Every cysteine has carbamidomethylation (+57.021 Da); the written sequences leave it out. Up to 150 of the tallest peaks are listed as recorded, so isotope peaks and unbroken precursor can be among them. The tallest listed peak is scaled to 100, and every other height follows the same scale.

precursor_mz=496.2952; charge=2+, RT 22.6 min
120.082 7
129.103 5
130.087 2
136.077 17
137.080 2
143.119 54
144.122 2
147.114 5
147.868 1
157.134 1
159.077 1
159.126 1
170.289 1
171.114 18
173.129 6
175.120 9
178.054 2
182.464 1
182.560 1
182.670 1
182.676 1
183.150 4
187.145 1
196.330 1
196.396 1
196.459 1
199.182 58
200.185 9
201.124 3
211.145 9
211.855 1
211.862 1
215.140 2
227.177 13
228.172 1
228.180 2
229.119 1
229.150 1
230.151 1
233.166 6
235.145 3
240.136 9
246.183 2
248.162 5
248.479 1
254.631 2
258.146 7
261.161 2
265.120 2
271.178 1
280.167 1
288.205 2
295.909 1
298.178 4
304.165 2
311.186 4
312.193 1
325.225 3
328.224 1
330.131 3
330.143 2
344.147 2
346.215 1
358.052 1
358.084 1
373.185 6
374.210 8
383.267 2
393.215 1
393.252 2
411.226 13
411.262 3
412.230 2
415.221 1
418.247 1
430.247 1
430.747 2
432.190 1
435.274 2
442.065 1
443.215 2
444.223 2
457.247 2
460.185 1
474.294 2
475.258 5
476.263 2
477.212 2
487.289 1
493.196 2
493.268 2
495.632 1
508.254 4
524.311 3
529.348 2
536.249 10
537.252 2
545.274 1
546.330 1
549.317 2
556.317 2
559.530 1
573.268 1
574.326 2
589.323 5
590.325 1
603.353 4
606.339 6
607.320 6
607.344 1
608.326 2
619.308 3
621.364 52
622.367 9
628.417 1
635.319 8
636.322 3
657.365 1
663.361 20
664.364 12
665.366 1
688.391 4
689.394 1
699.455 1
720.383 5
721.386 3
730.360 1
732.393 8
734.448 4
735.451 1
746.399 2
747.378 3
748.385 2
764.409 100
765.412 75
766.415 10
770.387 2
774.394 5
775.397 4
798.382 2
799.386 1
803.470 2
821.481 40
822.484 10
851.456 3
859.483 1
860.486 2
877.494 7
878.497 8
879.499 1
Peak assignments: 129.103 (y1-H2O); 130.087 (y1-NH3); 136.077 (immonium Y); 137.080 (immonium Y iso1); 143.119 (a2); 144.122 (a2 iso1); 147.114 (y1); 171.114 (b2); 230.151 (a3); 240.136 (b3-H2O); 248.162 (y2); 258.146 (b3); 280.167 (internal SLP-H2O); 298.178 (internal SLP); 311.186 (y5++); 374.210 (internal PLY); 393.215 (y3-H2O); 411.226 (y3); 411.262 (internal SLPL); 412.230 (y3 iso1); 475.258 (internal PLYT); 476.263 (internal PLYT iso1); 487.289 (prec-H2O++); 524.311 (y4); 603.353 (y5-H2O); 621.364 (y5); 622.367 (y5 iso1); 734.448 (y6); 735.451 (y6 iso1); 803.470 (y7-H2O); 821.481 (y7); 822.484 (y7 iso1)
Candidates, best first: {"AVSLPLYTK": 0.99}
Mods: none; Formula: C47H78N10O13; Monoisotopic mass: 990.5750 Da; Error: +0.9 ppm; Cleavages seen: 7 of 8; Measured neutral mass: 990.576 Da; Stretches of unproven order: A1-V2

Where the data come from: In terms of species, the sample is from Candidatus Kuenenia stuttgartensis. Proteins were digested with trypsin. Acquired on Orbitrap Fusion with HCD.